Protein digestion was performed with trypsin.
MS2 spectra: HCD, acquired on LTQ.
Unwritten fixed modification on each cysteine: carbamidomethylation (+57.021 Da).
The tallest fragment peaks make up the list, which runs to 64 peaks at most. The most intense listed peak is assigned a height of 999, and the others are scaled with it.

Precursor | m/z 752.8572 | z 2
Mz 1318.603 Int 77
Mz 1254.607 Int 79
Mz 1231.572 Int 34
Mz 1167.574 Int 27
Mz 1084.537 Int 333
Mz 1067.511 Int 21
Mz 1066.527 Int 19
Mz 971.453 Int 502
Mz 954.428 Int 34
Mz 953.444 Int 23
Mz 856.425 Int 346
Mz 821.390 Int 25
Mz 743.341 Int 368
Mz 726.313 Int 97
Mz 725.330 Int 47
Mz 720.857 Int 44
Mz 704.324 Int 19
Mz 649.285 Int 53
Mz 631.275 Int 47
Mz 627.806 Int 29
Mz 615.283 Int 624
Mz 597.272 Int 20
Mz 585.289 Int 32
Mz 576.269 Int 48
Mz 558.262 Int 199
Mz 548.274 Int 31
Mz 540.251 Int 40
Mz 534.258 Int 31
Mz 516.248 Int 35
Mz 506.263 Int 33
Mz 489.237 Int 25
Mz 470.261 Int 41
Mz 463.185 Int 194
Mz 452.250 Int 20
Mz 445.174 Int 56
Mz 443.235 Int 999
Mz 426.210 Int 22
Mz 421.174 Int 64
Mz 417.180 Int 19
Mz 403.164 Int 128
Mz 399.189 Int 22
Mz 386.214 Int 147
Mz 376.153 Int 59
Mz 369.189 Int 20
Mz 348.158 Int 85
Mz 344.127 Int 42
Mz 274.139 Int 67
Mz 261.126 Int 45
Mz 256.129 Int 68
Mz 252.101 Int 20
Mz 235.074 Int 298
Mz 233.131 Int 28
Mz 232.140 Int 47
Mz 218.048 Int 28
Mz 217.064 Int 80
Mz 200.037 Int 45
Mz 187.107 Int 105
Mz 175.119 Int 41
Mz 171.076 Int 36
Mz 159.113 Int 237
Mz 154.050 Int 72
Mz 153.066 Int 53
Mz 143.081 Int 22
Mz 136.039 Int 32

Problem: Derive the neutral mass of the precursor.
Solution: 1503.700 Da. Working: subtract the proton mass 1.00728 from the m/z, then multiply by 2.

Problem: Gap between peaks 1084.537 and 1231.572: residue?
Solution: Delta = 147.035; match: methionine (M) with oxidation (residue mass 147.035).

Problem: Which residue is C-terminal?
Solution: Arginine, symbol R.

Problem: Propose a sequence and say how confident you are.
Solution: SVSM[+15.9949]LDLQGDGPGGR - 99%

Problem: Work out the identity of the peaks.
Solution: 159.113 is a2 | 175.119 is y1 | 187.107 is b2 | 217.064 is internal-SM[+15.9949]-H2O | 232.140 is y2 | 233.131 is internal-M[+15.9949]L-CO | 235.074 is internal-SM[+15.9949] | 256.129 is b3-H2O | 261.126 is internal-M[+15.9949]L | 274.139 is b3 | 348.158 is internal-SM[+15.9949]L | 369.189 is y4-NH3 | 376.153 is internal-M[+15.9949]LD | 386.214 is y4 | 403.164 is b4-H2O | 421.174 is b4 | 426.210 is y5-NH3 | 443.235 is y5 | 463.185 is internal-SM[+15.9949]LD | 470.261 is b5-CH4SO | 489.237 is internal-M[+15.9949]LDL | 506.263 is a5 | 516.248 is b5-H2O | 534.258 is b5 | 540.251 is y6-H2O | 558.262 is y6 | 585.289 is b6-CH4SO | 597.272 is y7-H2O | 615.283 is y7 | 631.275 is b6-H2O | 649.285 is b6 | 720.857 is prec-CH4SO(2+) | 725.330 is y8-H2O | 726.313 is y8-NH3 | 743.341 is y8 | 856.425 is y9 | 953.444 is y10-H2O | 954.428 is y10-NH3 | 971.453 is y10 | 1066.527 is y11-H2O | 1067.511 is y11-NH3 | 1084.537 is y11 | 1167.574 is y12-CH4SO | 1231.572 is y12 | 1254.607 is y13-CH4SO | 1318.603 is y13

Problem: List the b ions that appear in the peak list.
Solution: b2, b3, b4, b5 and b6.

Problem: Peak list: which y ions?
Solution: y1, y2, y4, y5, y6, y7, y8, y9, y10, y11, y12 and y13.

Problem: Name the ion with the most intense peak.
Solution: m/z 443.235, ion y5, the last 5 residues (GPGGR), charge 1+.

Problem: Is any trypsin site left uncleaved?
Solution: It has none.